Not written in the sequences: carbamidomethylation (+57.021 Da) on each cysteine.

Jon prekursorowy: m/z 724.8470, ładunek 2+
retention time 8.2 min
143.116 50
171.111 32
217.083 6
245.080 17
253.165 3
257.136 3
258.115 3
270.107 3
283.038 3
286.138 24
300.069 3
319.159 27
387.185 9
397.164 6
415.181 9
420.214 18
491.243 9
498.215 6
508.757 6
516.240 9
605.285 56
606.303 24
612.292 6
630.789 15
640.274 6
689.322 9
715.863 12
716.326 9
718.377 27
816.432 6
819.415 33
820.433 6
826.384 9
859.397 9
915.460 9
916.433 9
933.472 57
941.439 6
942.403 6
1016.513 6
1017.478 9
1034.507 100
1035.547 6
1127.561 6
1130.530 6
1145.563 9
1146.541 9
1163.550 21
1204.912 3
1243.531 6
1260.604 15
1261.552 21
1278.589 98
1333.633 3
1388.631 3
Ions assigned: 319.159 y(3), 420.214 y(4), 491.243 y(5), 605.285 y(6), 718.377 y(7), 819.415 y(8), 933.472 y(9), 1034.507 y(10), 1163.550 y(11), 1278.589 y(12), 689.322 y(13)^2, 171.111 b(2), 286.138 b(3), 415.181 b(4), 1130.530 b(11), 915.460 y(9)-H2O, 916.433 y(9)-NH3, 1016.513 y(10)-H2O, 1017.478 y(10)-NH3, 508.757 y(10)-H2O^2, 1146.541 y(11)-NH3, 1261.552 y(12)-NH3, 630.789 y(12)-H2O^2, 498.215 b(5)-H2O, 826.384 b(8)-H2O, 143.116 a(2), 387.185 a(4), 716.326 prec-NH3^2
Potential peptides:
  AVDETNTINATGDK [confident, 99%]
Chemical formula: C58H97N17O26 | Matched intensity: 79%

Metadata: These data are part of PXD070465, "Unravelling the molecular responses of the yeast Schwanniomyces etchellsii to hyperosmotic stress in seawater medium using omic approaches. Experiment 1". Sample conditions: organism: Schwanniomyces etchellsii; strain: CECT 11406; material: yeast cells. Peptides were produced with trypsin as the protease. Note that the instrument was TripleTOF 6600+.